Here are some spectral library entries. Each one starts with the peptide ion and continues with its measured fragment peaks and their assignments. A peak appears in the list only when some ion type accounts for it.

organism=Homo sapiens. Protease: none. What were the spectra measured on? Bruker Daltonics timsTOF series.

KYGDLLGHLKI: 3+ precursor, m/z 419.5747
260.193	27	y2
308.168	20	LGH internal
336.114	36	YGD internal
373.276	15	y3
413.909	7	precursor-NH3(3+)
436.262	26	GHLK internal
447.184	46	b4-NH3
464.213	38	b4
510.334	20	y4
549.305	87	a5
550.334	9	y5-NH3
560.265	15	b5-NH3
567.357	100	y5
577.283	13	b5
680.443	29	y6
730.378	9	b7-NH3
793.522	11	y7
908.560	18	y8
947.569	9	y9-H2O
965.570	57	y9
Confidence in the match: 0.90

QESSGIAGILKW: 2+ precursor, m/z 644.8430
241.075	9	b2-NH3
333.185	44	y2
446.272	32	y3
472.161	39	b5-NH3
559.349	8	y4
584.266	10	b6-H2O
585.246	36	b6-NH3
602.266	9	b6
616.374	69	y5
636.337	10	precursor-NH3(2+)
655.302	12	b7-H2O
656.284	21	b7-NH3
687.413	94	y6
712.322	16	b8-H2O
713.310	33	b8-NH3
730.331	13	b8
800.501	12	y7
825.394	39	b9-H2O
843.413	13	b9
857.517	58	y8
938.486	32	b10-H2O
944.548	37	y9
956.503	12	b10
1031.582	100	y10
1066.580	14	b11-H2O
1142.628	6	y11-H2O
1288.680	33	precursor
Confidence in the match: 0.99

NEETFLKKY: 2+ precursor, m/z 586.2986
244.089	4	b2
310.170	5	y2
356.096	3	b3-NH3
373.127	7	b3
378.161	2	ETF internal
438.263	6	y3
520.759	4	y8-NH3(2+)
551.356	6	y4
604.228	5	b5-NH3
698.417	9	y5
782.432	6	y6-NH3
799.466	29	y6
862.443	3	b7
910.493	12	y7-H2O
928.510	40	y7
973.471	3	b8-NH3
990.510	3	b8
1057.574	18	y8
1171.592	100	precursor
Confidence in the match: 0.99

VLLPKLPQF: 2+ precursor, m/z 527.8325
213.154	1	b2
276.128	3	y2-H2O
294.139	2	y2
326.239	2	b3
339.236	8	LPK internal
374.167	7	y3-NH3
391.192	41	y3
436.287	2	b8-H2O(2+)
452.317	15	LLPK internal
504.278	15	y4
551.386	1	b5
564.344	10	PKLPQ internal
615.346	1	y5-NH3
632.374	5	y5
664.474	8	b6
712.395	8	y6-NH3
729.424	100	y6
825.485	3	y7-NH3
842.509	33	y7
889.583	4	b8
955.587	8	y8
Confidence in the match: 0.99